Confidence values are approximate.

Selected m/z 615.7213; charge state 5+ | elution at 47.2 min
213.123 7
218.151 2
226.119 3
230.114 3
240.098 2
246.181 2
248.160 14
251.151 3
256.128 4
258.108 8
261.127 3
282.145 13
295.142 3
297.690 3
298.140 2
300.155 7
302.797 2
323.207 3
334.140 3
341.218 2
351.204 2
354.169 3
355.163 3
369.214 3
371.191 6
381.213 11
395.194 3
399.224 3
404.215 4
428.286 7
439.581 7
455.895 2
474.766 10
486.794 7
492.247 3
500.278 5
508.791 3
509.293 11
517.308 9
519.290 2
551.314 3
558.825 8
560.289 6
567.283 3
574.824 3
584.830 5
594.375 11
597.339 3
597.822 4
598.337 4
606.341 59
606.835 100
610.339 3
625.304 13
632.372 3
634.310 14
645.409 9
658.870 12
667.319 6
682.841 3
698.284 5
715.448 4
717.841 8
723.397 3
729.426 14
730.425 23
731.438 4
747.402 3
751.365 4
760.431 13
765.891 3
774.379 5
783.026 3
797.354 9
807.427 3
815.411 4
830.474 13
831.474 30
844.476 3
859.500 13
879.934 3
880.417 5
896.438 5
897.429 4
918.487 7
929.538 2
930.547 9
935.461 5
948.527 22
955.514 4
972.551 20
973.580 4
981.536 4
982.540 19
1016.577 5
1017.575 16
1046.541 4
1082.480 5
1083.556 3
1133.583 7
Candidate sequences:
- HLEELEEKSATPPPAEPASLPQEPPKPR, highly likely
Modifications: none | Explained intensity: 17% | Bonds covered: 12 of 27 | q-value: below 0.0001 | Order not shown by the fragments: H1-L2, E3-E6, K8-T11, P14-A15, S19-L20, P21-E23, P24-R28
Peak assignments: {"y_8": 948.53, "b_11++": 634.31, "b_11-H2O++": 625.30, "y_12++": 658.87, "y_5": 594.38, "y_8++": 474.77, "y_12+++": 439.58, "b_7": 880.42, "b_15++": 815.41, "y_19-H2O++": 981.54, "b_6": 751.37, "y_11++": 610.34, "b_2": 251.15, "y_13++": 723.40, "b_12++": 682.84, "y_5++": 297.69, "b_16++": 879.93, "y_10++": 574.82, "y_15++": 807.43}

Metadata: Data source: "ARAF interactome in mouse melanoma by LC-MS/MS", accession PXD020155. The sample derives from Mus musculus. Conditions of this sample: strain: NRAS-mutated mouse melanoma cells; material: cultured melanoma cells; medium: HAM F-12 with 10% fetal bovine serum; extract: anti-ARAF immunoprecipitation, on-bead tryptic digest. The digestion used trypsin. Spectra were acquired by HCD fragmentation; the instrument was Q Exactive HF-X.